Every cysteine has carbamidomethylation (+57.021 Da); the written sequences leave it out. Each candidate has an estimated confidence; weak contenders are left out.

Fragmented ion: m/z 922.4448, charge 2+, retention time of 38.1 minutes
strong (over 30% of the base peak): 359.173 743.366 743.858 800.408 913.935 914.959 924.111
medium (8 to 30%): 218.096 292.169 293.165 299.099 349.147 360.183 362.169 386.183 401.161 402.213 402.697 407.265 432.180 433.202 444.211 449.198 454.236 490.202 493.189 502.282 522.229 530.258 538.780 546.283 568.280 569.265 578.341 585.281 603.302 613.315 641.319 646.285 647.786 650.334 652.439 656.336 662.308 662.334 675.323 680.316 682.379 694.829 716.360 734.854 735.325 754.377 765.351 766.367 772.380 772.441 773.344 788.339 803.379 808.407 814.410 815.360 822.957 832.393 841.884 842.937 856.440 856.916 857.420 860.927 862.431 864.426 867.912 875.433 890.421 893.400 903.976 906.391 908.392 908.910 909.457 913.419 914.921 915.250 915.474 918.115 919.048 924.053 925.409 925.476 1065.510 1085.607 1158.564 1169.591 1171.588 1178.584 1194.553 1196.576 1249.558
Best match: MNIYKDYIQEIEER - 99%
PTMs: none; Formula: C81H126N20O27S; Calculated mass: 1842.8822 Da; Explained intensity: 24%; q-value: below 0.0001; Order not fixed by the main ion series: N2-I3, Y7-I8, E12-R14
Fragment assignments: a2 218.096; b3 359.173; y3 433.202; b4 522.229; y4 546.283; b9^2 585.281; b5 650.334; y5 675.323; y11-NH3^2 734.854; y11^2 743.366; b6 765.351; y6 803.379; y13^2 856.916; y13^2+i 857.420; parent-H2O^2 913.419; parent-NH3^2 913.935; y9 1194.553

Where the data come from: The biological source of the sample is Flavobacterium sp. F52. Experimental condition: strain: DSM2064 (UW101); material: whole cells; medium: minimal A medium with glucose. The proteins were cleaved with trypsin. The data come from Orbitrap Fusion.